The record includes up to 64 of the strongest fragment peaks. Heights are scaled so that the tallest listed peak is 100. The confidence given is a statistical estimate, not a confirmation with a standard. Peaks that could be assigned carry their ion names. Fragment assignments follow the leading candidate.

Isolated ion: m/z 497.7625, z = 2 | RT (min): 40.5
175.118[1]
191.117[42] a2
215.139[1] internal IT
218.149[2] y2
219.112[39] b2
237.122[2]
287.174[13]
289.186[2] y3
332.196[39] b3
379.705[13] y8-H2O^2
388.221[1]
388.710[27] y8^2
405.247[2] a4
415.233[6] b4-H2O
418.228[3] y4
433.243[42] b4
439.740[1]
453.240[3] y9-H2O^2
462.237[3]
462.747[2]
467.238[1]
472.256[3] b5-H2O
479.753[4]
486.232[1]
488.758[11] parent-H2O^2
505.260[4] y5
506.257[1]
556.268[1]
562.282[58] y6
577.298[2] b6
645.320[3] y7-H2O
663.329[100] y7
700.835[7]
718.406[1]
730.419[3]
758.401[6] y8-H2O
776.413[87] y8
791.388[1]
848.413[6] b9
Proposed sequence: AFITGSEAAK
Probability correct: 99%
Modified residues: none | Molecular formula: C44H71N11O15 | Calculated monoisotopic mass: 993.5131 Da | Precursor error: -2.7 ppm | Backbone bonds with an ion: 8 of 9 | Measured neutral mass: 993.510 Da | Residues whose order the peaks leave open: A1-F2

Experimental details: Digestion enzyme: trypsin. Fragment spectra were generated by CID and measured on LTQ Orbitrap Velos.